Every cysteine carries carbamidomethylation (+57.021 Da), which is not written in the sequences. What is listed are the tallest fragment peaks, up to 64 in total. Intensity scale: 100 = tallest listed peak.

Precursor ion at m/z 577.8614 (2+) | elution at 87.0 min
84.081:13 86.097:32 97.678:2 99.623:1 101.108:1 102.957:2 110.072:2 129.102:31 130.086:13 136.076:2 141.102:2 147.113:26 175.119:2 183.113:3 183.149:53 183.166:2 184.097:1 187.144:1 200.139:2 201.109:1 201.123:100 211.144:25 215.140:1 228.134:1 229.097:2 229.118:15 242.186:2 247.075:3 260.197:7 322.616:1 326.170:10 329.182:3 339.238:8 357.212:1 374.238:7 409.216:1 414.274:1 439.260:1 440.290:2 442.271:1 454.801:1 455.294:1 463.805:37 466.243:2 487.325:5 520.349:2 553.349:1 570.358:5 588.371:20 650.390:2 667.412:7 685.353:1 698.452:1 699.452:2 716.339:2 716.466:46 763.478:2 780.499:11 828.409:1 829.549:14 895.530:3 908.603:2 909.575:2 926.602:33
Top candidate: DLPIKTINIK (very strong)
Monoisotopic mass: 1153.7071 Da | Precursor mass error: +1.0 ppm | Bond coverage: 9 of 9 | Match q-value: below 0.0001 | From protein: Uncharacterized protein (LtaPh_2824300, A0A640KLN4) | Protein positions: 230-239 | Taxon: Leishmania tarentolae | Precursor neutral mass: 1153.708 Da
Peak identities: 84.081 [imm(K-NH3)], 86.097 [imm(L/I)], 101.108 [imm(K)], 129.102 [y1-H2O], 130.086 [y1-NH3], 147.113 [y1], 183.149 [internal LP-CO], 187.144 [internal TI-CO], 200.139 [internal IN-CO], 201.123 [a2], 211.144 [internal LP], 215.140 [internal TI], 228.134 [internal IN], 229.118 [b2], 242.186 [y2-H2O], 260.197 [y2], 326.170 [b3], 329.182 [internal TIN], 339.238 [internal PIK], 357.212 [y3-NH3], 374.238 [y3], 439.260 [b4], 454.801 [y8-H2O^2], 455.294 [y8-NH3^2], 463.805 [y8^2], 487.325 [y4], 520.349 [y9^2], 570.358 [y5-H2O], 588.371 [y5], 650.390 [b6-H2O], 667.412 [internal PIKTIN], 698.452 [y6-H2O], 716.466 [y6], 763.478 [b7-H2O], 829.549 [y7], 895.530 [b8], 908.603 [y8-H2O], 909.575 [y8-NH3], 926.602 [y8]

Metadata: Species in the dataset: Leishmania tarentolae and Trypanosoma cruzi cruzi. The digest was prepared with trypsin. Fragmentation by HCD; spectra measured on Q Exactive.